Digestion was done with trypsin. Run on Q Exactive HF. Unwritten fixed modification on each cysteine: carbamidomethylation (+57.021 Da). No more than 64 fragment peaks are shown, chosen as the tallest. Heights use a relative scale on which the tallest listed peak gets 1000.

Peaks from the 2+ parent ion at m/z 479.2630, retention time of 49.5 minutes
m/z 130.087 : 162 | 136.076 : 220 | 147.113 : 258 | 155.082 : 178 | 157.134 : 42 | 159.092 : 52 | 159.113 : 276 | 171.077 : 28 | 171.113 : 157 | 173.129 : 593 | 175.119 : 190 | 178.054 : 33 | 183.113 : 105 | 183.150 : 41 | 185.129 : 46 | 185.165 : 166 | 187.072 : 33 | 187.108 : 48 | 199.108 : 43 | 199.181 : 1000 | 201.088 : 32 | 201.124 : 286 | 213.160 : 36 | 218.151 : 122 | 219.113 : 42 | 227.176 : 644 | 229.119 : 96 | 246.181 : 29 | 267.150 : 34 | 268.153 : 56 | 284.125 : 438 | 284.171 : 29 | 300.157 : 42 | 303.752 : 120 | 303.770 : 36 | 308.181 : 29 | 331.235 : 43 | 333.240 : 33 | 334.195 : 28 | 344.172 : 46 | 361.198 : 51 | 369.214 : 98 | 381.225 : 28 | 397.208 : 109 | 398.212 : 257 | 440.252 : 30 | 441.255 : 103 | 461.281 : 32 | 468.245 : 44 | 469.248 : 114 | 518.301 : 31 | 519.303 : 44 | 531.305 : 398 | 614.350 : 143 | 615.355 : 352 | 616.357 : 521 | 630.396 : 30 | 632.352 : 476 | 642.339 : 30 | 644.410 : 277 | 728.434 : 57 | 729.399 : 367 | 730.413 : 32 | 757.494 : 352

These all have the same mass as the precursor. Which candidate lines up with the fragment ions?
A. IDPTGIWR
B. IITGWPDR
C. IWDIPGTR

Option A: IDPTGIWR. b and y ions that find a matching peak: 6 for A, 2 for B and 1 for C.

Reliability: almost certain
Fragment matches:
159.092 imm W
175.119 y1
201.124 a2
229.119 b2
344.172 y2-17
361.198 y2
369.214 PTGI internal
531.305 y4
632.352 y5
729.399 y6